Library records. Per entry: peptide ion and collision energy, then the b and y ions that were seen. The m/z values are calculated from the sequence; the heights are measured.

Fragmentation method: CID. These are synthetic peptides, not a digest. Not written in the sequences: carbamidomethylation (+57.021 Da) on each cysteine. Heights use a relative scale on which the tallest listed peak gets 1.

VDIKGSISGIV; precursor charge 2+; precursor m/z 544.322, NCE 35
215.10 <0.03> [b2]
231.17 <0.01> [y2]
257.16 <0.01> [b5²⁺]
288.19 <0.02> [y3]
328.19 <0.06> [b3]
357.21 <0.02> [b7²⁺]
375.22 <0.04> [y4]
380.73 <0.01> [y8²⁺]
400.73 <0.01> [b8²⁺]
429.24 <0.10> [b9²⁺]
437.27 <0.02> [y9²⁺]
456.28 <0.06> [b4]
485.78 <1.00> [b10²⁺]
488.31 <0.02> [y5]
494.79 <0.01> [y10²⁺]
513.30 <0.01> [b5]
575.34 <0.01> [y6]
600.34 <0.02> [b6]
632.36 <0.05> [y7]
713.42 <0.10> [b7]
760.46 <0.04> [y8]
800.45 <0.06> [b8]
857.47 <0.49> [b9]
873.54 <0.05> [y9]
970.56 <0.15> [b10]
988.57 <0.01> [y10]

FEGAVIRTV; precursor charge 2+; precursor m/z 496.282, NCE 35
219.13 <0.05> [y2]
277.12 <0.47> [b2]
294.20 <0.01> [y5²⁺]
334.14 <0.12> [b3]
358.23 <0.01> [y7²⁺]
375.24 <0.22> [y3]
387.22 <0.03> [b7²⁺]
405.18 <0.25> [b4]
422.75 <0.02> [y8²⁺]
437.74 <0.11> [b8²⁺]
488.32 <0.65> [y4]
504.25 <0.12> [b5]
587.39 <0.45> [y5]
617.33 <0.09> [b6]
658.42 <0.06> [y6]
715.45 <1.00> [y7]
773.43 <0.08> [b7]
844.49 <0.03> [y8]
874.48 <0.02> [b8]

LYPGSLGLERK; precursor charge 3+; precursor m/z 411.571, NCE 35
147.11 <0.01> [y1]
152.11 <0.01> [y2²⁺]
277.15 <0.15> [b2]
301.68 <0.01> [y5²⁺]
303.21 <0.01> [y2]
358.23 <0.01> [y6²⁺]
374.21 <0.01> [b3]
430.25 <0.01> [y8²⁺]
431.23 <0.01> [b4]
478.78 <1.00> [y9²⁺]
543.80 <0.01> [b10²⁺]
545.34 <0.01> [y4]
560.31 <0.01> [y10²⁺]
602.36 <0.01> [y5]
631.34 <0.01> [b6]
688.37 <0.01> [b7]
715.45 <0.01> [y6]
802.48 <0.01> [y7]
859.50 <0.01> [y8]
930.49 <0.01> [b9]